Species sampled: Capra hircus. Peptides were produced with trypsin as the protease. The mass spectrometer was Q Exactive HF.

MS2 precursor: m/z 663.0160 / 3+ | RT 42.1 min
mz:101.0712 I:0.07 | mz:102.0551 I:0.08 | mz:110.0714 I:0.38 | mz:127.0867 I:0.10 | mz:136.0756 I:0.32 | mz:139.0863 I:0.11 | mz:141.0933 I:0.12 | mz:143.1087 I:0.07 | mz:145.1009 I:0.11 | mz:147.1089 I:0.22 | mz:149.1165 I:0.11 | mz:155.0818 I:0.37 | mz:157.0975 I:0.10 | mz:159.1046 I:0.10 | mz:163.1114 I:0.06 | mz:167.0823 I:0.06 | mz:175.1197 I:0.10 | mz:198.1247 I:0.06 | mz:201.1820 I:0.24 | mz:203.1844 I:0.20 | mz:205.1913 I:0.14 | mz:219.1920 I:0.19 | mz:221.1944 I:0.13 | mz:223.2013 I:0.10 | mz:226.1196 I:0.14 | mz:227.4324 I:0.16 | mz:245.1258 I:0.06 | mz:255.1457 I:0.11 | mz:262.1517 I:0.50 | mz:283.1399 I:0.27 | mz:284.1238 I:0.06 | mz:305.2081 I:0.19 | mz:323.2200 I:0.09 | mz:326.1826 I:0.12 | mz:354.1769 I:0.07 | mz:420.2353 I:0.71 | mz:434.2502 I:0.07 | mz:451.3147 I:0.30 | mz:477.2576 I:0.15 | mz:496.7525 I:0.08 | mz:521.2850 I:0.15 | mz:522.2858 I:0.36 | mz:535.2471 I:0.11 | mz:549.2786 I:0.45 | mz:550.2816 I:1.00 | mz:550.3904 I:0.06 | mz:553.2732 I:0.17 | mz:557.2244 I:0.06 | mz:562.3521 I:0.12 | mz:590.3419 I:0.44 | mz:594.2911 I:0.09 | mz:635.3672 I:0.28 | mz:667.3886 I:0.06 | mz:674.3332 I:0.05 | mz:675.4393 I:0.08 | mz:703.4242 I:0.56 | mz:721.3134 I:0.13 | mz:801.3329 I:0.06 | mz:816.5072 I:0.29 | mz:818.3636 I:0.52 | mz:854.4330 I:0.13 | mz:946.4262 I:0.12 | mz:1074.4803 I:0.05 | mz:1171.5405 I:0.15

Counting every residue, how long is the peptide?
The peptide is 18 residues long.

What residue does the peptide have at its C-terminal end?
Arginine [R].

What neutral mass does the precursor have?
It comes to 1986.026 Da, via (m/z − 1.00728) × 3.

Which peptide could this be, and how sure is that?
1. [iTRAQ8plex]-N[Deamidated]GLLLPGAGAPGETGDSR [very strong]

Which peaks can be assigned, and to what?
  175.1197 y1
  262.1517 y2
  535.2471 y5
  721.3134 y7
  818.3636 y8
  946.4262 y10
  1074.4803 y12
  1171.5405 y13
  420.2353 b1
  477.2576 b2
  590.3419 b3
  703.4242 b4
  816.5072 b5
  245.1258 y2-NH3
  801.3329 y8-NH3
  562.3521 a3
  226.1196 int. PGA
  283.1399 int. PGAG
  284.1238 int. PGE
  354.1769 int. PGAGA
  102.0551 imm E

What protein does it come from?
Fibroleukin (FGL2, A0A452FUJ8), residues 112 to 129.

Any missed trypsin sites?
Count: 0.

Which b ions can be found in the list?
b1, b2, b3, b4 and b5.

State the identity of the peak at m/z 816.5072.
The peak at m/z 816.5072 is assigned to b5, which represents the first 5 residues (NGLLL), charge 1+.